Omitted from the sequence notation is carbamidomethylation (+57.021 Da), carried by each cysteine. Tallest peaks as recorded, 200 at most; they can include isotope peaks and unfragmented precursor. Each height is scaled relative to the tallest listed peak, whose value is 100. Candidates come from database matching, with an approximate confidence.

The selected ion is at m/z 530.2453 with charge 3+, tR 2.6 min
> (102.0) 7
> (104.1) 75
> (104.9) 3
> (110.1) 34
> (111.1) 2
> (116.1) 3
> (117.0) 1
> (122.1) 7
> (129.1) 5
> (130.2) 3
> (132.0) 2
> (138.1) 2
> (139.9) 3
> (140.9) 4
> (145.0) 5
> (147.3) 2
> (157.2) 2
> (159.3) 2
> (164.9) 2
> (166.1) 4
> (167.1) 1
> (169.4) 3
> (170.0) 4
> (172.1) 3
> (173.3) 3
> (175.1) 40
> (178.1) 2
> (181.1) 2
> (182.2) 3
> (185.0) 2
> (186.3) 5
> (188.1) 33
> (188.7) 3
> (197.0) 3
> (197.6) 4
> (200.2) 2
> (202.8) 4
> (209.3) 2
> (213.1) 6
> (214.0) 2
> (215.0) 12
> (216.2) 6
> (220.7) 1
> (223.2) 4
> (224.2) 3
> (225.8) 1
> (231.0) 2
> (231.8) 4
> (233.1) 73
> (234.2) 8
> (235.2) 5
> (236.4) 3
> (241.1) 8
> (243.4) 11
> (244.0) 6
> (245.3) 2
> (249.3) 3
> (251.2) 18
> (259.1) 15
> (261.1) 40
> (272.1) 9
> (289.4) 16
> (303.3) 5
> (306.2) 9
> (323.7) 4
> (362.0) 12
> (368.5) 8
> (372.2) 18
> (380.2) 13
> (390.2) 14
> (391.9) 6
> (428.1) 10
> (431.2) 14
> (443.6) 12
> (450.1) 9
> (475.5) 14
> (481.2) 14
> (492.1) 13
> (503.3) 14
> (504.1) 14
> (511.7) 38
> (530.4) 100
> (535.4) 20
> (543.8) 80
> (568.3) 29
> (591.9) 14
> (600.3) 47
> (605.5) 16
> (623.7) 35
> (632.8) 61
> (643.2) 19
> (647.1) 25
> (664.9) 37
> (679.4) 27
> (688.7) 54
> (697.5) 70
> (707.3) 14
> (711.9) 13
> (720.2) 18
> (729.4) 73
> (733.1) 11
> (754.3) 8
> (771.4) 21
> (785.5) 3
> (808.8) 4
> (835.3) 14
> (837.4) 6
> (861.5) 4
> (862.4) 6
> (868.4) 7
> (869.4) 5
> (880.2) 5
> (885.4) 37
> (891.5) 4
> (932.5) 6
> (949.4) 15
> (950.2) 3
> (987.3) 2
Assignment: MEELHNQEM(ox)QKR (99%)
Mods: oxidation on M9; Chemical formula: C63H105N21O23S2; Calculated mass: 1587.7134 Da; Mass error: +0.4 ppm; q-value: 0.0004
Peak annotations: 104.1 immonium M, 110.1 immonium H, 175.1 y1, 233.1 a2, 261.1 b2, 303.3 y2, 372.2 b3-H2O, 390.2 b3, 431.2 y3, 475.5 y7++, 503.3 b4, 543.8 y8++, 600.3 y9++, 664.9 y10++, 707.3 y5, 729.4 y11++, 754.3 b6, 835.3 y6, 949.4 y7

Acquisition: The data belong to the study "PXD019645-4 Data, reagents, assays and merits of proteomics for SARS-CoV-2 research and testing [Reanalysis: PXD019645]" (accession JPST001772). Enzyme: trypsin. For these measurements the instrument was Orbitrap Fusion Lumos. Expect fragment mass errors of up to 0.5 m/z.